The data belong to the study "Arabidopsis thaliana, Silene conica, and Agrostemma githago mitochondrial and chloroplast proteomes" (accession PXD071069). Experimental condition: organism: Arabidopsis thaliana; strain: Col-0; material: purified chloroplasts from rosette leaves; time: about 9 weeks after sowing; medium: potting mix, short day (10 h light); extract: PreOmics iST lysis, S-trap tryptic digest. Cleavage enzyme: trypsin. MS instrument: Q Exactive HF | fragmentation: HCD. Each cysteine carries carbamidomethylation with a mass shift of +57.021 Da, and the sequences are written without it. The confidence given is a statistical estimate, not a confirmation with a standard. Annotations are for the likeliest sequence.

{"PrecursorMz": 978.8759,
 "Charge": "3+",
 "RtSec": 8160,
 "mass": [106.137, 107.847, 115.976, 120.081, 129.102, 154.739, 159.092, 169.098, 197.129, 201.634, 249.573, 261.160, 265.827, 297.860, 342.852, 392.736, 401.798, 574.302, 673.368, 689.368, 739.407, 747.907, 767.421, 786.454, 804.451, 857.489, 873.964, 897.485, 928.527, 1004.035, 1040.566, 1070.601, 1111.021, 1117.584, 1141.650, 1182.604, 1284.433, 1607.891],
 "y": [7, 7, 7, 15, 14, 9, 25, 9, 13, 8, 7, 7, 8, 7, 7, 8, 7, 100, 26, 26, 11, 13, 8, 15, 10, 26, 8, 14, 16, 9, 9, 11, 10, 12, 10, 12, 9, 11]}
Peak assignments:
574.302 y5
673.368 y6 +V
786.454 y7 +L
857.489 y8 +A
928.527 y9 +A
1070.601 y11 +AA
261.160 b2 +LF
747.907 b15++
1607.891 b16 +L
804.451 b16++
897.485 b17++ +W
1004.035 b20++ +AAA
129.102 y1-H2O
689.368 b14-H2O++
169.098 int(PA)
197.129 int(VP)
120.081 immonium F
159.092 immonium W
Peptide matches:
- LFPGPHLYAGAGITVLWAAAAALVPAMQK: very likely, 90%
Mods: none; Calculated monoisotopic mass: 2933.5990 Da; Precursor error: +2.3 ppm; Explained intensity: 68%; Backbone bonds with an ion: 10 of 28; From protein: AT3g61870/F21F14_40 (F21F14.40, Q9M277); Protein positions: 203-231; Measured neutral mass: 2933.606 Da